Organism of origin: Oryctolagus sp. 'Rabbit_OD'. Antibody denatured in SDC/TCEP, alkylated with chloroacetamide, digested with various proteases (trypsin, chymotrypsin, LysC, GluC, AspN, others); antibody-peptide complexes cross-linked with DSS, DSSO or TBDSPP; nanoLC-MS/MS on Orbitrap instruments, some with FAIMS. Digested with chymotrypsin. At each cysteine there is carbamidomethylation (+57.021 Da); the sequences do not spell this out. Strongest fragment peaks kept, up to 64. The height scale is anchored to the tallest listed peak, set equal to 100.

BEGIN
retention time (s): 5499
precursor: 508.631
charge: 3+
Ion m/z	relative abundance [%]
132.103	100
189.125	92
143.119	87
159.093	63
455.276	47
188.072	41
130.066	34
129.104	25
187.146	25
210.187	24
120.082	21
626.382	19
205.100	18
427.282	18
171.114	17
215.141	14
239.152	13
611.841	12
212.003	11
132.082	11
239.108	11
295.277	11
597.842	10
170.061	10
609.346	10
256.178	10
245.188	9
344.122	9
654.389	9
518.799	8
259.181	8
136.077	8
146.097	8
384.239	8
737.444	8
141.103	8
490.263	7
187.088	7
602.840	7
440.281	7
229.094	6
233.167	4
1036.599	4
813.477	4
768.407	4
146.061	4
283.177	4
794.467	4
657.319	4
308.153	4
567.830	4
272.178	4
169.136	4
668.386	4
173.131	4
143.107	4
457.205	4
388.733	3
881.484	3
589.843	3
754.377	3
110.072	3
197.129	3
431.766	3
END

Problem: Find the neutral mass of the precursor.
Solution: 1522.871 Da, calculated as (m/z − 1.00728) × 3.

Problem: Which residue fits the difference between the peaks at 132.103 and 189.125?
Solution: Gap 57.022: glycine (G), residue mass 57.021.

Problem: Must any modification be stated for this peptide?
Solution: No, nothing to report.

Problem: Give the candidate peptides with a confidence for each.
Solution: VRQAPGKGLEWIGI (confident)

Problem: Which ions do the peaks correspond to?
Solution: y1 = 132.103 | y2 = 189.125 | b2 = 256.178 | b3 = 384.239 | b4 = 455.276 | b6 = 609.346 | b7 = 737.444 | b8 = 794.467 | b10 = 1036.599 | b10++ = 518.799 | b11++ = 611.841 | b12++ = 668.386 | y2-H2O = 171.114 | b2-NH3 = 239.152 | b2-NH3++ = 120.082 | b8-H2O++ = 388.733 | b11-H2O++ = 602.840 | a4 = 427.282 | int PGK = 283.177 | imm W = 159.093

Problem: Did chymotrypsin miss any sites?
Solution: 2 (after L9 and W11).